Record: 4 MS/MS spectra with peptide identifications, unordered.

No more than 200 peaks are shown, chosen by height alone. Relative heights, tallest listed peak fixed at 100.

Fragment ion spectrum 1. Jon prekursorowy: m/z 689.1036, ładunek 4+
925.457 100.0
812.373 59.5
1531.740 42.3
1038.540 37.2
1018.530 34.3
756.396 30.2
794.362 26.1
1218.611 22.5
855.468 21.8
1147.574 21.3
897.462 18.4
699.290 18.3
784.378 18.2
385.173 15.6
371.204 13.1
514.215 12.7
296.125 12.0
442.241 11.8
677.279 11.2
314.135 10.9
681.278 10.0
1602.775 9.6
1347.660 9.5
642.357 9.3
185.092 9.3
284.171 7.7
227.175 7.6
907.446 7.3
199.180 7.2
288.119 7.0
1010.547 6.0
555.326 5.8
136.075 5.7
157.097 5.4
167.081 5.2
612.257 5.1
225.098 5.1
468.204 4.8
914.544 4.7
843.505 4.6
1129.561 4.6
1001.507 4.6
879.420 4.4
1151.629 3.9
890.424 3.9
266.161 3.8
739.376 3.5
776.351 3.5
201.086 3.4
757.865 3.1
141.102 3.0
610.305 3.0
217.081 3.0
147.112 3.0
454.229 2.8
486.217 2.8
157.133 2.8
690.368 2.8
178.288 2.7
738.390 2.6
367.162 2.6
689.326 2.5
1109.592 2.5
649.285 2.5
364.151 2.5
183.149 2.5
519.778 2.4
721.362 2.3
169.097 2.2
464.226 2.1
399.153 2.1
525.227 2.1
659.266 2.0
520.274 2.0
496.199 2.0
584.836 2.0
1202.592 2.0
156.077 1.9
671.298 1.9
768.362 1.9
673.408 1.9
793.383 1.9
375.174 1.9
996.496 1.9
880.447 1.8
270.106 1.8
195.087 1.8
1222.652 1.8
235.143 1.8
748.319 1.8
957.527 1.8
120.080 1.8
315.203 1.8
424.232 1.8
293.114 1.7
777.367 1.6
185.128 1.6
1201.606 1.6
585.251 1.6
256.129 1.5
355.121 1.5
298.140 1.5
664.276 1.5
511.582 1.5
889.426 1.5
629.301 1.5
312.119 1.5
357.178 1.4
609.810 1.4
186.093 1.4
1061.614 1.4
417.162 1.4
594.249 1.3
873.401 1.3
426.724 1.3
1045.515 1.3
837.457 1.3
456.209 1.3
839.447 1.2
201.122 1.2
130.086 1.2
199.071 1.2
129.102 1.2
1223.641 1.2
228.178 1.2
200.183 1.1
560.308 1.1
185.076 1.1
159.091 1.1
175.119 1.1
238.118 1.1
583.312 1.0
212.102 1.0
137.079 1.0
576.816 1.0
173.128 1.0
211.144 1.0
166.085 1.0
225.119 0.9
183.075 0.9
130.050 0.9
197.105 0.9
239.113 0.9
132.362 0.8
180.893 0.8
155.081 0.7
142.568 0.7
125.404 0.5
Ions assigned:
mz,ion
147.112,y1
284.171,y2
371.204,y3
442.241,y4
555.326,y5
642.357,y6
756.396,y7
855.468,y8
1018.530,y9
1147.574,y10
1218.611,y11
609.810,y11++
1347.660,y12
1531.740,y14
1602.775,y15
468.204,b4
525.227,b5
612.257,b6
699.290,b7
812.373,b8
925.457,b9
1038.540,b10
519.778,b10++
1151.629,b11
1222.652,b12
129.102,y1-H2O
130.086,y1-NH3
266.161,y2-H2O
424.232,y4-H2O
738.390,y7-H2O
739.376,y7-NH3
837.457,y8-H2O
1001.507,y9-NH3
1129.561,y10-H2O
757.865,y14-NH3++
793.383,y15-NH3++
594.249,b6-H2O
681.278,b7-H2O
794.362,b8-H2O
907.446,b9-H2O
454.229,b9-H2O++
671.298,a7
784.378,a8
897.462,a9
1010.547,a10
141.102,int. AP-CO
157.097,int. PS-CO
157.133,int. LA-CO
167.081,int. PS-H2O
169.097,int. AP
173.128,int. SL-CO
183.075,int. EA-H2O
185.092,int. PS
185.128,int. LA
195.087,int. HG
197.105,int. SH-CO
199.071,int. SE-H2O
199.180,int. LL-CO
201.086,int. EA
201.122,int. SL
217.081,int. SE
225.098,int. SH
227.175,int. LL
238.118,int. APS-H2O
256.129,int. APS
270.106,int. SEA-H2O
288.119,int. SEA
293.114,int. EY
296.125,int. PSE-H2O
314.135,int. PSE
355.121,int. GC[+57.0215]H
364.151,int. AEY
385.173,int. APSE
417.162,int. SEAE
514.215,int. PSEAE
677.279,int. PSEAEY
136.075,imm(Y)
137.079,imm(Y) M+1
186.093,int. PS M+1
200.183,int. LL-CO M+1
228.178,int. LL M+1
Peptide call: IGC[+57.0215]HGSSLLILAPSEAEYVNSLASHK (prob. 99%)

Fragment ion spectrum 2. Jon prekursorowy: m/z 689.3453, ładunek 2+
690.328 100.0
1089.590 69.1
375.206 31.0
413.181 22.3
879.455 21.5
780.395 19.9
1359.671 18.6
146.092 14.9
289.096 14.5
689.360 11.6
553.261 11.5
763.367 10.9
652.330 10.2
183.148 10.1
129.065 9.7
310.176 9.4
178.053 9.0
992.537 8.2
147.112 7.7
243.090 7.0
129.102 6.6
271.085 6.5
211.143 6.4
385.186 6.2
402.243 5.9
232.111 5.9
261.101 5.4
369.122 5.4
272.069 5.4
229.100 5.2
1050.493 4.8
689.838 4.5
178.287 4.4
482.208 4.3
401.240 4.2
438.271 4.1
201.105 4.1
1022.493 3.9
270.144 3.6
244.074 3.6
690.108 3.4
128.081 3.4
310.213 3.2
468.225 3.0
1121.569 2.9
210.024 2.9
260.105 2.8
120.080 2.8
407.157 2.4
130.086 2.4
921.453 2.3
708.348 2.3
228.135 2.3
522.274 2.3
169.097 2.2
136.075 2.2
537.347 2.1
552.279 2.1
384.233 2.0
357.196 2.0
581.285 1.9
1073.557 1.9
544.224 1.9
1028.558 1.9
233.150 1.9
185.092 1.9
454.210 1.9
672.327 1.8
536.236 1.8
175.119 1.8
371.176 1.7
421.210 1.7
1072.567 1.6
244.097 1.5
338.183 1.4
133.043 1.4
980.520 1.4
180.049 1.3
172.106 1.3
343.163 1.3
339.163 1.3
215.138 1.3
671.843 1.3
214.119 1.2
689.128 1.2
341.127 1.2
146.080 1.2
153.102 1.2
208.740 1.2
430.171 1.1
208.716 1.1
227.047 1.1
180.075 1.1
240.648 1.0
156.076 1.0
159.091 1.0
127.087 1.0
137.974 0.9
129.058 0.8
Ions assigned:
mz,ion
147.112,y1
310.176,y2
553.261,y4
652.330,y5
780.395,y6
879.455,y7
992.537,y8
1089.590,y9
289.096,b2
129.102,y1-H2O
130.086,y1-NH3
421.210,y3-H2O
536.236,y4-NH3
763.367,y6-NH3
1072.567,y9-NH3
271.085,b2-H2O
272.069,b2-NH3
369.122,b3-NH3
482.208,b4-NH3
708.348,b6-H2O
921.453,b8-H2O
1050.493,b9-H2O
261.101,a2
183.148,int. PL-CO
211.143,int. PL
214.119,int. VN
228.135,int. VQ
310.213,int. PLV
343.163,int. VNE
371.176,int. C[+57.0215]PL
407.157,int. NEY
438.271,int. PLVQ
133.043,imm(C(cam))
136.075,imm(Y)
Peptide call: QC[+57.0215]PLVQVNEYK (prob. 99%)

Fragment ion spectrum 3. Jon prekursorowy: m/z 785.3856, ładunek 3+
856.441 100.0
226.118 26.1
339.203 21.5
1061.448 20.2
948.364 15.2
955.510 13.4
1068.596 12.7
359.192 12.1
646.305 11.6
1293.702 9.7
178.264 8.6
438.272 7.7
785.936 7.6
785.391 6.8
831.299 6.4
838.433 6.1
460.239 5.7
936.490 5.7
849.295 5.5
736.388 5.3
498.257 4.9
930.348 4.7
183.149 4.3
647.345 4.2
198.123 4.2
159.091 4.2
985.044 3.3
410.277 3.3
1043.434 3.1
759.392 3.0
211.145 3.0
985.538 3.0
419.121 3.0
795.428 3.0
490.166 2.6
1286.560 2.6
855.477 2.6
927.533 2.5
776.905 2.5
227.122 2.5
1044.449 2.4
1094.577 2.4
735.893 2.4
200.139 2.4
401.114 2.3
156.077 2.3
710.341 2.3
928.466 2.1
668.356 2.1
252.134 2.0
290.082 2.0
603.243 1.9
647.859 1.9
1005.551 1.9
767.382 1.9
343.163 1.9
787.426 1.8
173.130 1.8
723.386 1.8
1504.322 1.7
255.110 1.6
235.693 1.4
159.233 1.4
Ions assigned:
mz,ion
359.192,y3
460.239,y4
646.305,y6
759.392,y7
856.441,y8
955.510,y9
1068.596,y10
1293.702,y12
948.364,b8
1061.448,b9
1286.560,b11
838.433,y8-H2O
795.428,y15-NH3++
930.348,b8-H2O
1043.434,b9-H2O
173.130,a2
785.391,precursor+++
183.149,int. IP-CO
198.123,int. PQ-CO
211.145,int. IP
226.118,int. PQ
290.082,int. EC[+57.0215]
339.203,int. IPQ
401.114,int. EEC[+57.0215]-H2O
419.121,int. EEC[+57.0215]
438.272,int. PQLV
498.257,int. PIGET
227.122,int. PQ M+1
Peptide call: VTEEC[+57.0215]EEAIPQLVPIGETPDK (prob. 90%)

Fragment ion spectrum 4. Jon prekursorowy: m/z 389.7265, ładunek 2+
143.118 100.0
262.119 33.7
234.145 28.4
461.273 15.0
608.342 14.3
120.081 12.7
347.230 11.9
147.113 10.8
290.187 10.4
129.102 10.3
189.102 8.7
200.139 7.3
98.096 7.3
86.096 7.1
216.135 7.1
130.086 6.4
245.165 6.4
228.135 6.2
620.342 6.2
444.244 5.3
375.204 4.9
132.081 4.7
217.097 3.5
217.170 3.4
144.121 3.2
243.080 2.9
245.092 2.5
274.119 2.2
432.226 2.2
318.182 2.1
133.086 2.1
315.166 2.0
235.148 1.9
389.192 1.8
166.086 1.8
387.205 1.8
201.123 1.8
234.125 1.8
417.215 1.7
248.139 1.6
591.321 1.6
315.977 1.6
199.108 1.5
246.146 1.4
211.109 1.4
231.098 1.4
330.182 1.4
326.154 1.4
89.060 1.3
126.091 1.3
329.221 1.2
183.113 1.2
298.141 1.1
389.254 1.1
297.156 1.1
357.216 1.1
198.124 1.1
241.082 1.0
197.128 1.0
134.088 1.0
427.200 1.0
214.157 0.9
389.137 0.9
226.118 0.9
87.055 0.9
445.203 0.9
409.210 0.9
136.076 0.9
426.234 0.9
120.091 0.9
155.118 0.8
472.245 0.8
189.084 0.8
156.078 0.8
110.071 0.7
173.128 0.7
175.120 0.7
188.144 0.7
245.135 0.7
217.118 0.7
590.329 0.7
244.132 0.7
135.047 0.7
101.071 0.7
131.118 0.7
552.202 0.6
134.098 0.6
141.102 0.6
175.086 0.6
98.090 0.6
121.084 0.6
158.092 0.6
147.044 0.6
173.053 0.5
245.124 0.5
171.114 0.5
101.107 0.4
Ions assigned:
mz,ion
147.113,y1
234.145,y2
347.230,y3
461.273,y4
608.342,y5
171.114,b2
318.182,b3
432.226,b4
129.102,y1-H2O
130.086,y1-NH3
216.135,y2-H2O
217.118,y2-NH3
329.221,y3-H2O
444.244,y4-NH3
590.329,y5-H2O
591.321,y5-NH3
143.118,a2
290.187,a3
173.128,int. IS-CO
183.113,int. IS-H2O
200.139,int. NI-CO
201.123,int. IS
228.135,int. NI
234.125,int. FN-CO
262.119,int. FN
297.156,int. NIS-H2O
315.166,int. NIS
375.204,int. FNI
86.096,imm(L/I)
87.055,imm(N)
101.107,imm(K)
120.081,imm(F)
121.084,imm(F) M+1
144.121,a2 M+1
235.148,y2 M+1
Peptide call: VAFNISK (prob. 98%)

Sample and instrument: Species: Mus musculus. Enzymatic digestion was performed using trypsin. Spectra from Orbitrap Fusion Lumos. Peaks come from MaxQuant's processed lists, in which most multiply charged fragments are given as 1+.